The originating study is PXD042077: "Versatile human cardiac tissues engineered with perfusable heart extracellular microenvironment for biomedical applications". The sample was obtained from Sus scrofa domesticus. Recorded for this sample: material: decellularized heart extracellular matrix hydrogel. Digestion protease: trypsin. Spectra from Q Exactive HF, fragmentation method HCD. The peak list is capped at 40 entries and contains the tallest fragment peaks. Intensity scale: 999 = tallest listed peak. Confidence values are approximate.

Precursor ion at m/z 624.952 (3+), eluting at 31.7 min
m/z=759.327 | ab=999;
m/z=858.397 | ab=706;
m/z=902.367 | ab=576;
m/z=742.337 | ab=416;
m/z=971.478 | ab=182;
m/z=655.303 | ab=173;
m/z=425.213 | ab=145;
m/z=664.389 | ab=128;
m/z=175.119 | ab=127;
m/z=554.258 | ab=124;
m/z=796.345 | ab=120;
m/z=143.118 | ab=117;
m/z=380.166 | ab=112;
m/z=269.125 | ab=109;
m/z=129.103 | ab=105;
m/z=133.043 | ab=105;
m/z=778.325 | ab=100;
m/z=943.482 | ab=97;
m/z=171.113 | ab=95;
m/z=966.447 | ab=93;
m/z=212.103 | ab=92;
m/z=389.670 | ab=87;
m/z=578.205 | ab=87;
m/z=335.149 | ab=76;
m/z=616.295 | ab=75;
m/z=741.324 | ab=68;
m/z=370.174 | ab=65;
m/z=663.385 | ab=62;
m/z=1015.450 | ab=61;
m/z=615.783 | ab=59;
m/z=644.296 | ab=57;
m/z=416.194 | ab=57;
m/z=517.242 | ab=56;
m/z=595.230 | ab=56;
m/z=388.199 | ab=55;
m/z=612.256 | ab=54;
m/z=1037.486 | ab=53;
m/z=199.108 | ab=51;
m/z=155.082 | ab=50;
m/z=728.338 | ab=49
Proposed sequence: (cam)-ISRDDDVIC(cam)STEYSR
Confidence: high, 85%
Monoisotopic mass: 1871.8320 Da; Explained intensity: 71%; Cleavages seen: 10 of 14; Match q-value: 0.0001; Measured neutral mass: 1871.834 Da; Order not shown by the fragments: S2-D5, Y13-S14
Peak annotations:
* 175.119 = y1+
* 425.213 = y3+
* 554.258 = y4+
* 655.303 = y5+
* 742.337 = y6+
* 902.367 = y7+
* 1015.450 = y8+
* 171.113 = b1+
* 644.296 = b5+
* 759.327 = b6+
* 380.166 = b6++
* 858.397 = b7+
* 971.478 = b8+
* 741.324 = b6-H2O+
* 143.118 = a1+
* 943.482 = a8+
* 133.043 = imm(C(cam))